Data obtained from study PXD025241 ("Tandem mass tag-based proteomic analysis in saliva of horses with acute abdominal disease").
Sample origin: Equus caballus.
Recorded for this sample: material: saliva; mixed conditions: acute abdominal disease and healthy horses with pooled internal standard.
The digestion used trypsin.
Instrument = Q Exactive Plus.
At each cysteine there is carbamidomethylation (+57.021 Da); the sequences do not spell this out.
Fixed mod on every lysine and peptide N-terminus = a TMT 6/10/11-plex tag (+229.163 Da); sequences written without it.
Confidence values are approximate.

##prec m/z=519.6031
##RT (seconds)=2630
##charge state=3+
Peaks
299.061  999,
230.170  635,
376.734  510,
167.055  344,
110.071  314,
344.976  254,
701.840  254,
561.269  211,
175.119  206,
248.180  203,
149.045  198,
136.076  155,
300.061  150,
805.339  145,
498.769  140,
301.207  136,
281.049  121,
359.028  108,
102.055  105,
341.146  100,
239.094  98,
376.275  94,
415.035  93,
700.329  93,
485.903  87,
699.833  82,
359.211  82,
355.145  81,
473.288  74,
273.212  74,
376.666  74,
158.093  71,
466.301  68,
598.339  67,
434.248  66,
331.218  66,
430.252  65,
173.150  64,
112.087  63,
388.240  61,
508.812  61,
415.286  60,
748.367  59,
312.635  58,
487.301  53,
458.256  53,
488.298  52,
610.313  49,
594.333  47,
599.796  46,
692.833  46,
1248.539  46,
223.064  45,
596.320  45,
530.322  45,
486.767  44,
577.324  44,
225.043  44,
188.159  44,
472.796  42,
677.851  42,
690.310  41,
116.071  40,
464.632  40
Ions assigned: 175.119 is y(1) | 376.734 is y(4)(2+) | 434.248 is y(5)(2+) | 498.769 is y(6)(2+) | 599.796 is y(8)(2+) | 359.211 is b(1) | 561.269 is b(3) | 690.310 is b(4) | 805.339 is b(5) | 610.313 is b(7)(2+) | 158.093 is y(1)-NH3 | 331.218 is a(1) | 102.055 is imm E | 112.087 is imm R-NH3 | 136.076 is imm Y | 230.170 is cleaved tag
Proposed peptides:
1) ESDEDGKYR	99%
Chemical formula: C60[13C]8H107N15[15N]2O24
Error: -0.6 ppm
Matched intensity: 33%
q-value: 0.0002
Cleavage: one end was not made by the enzyme
Residues the ladder does not order: S2-D3, G6-K7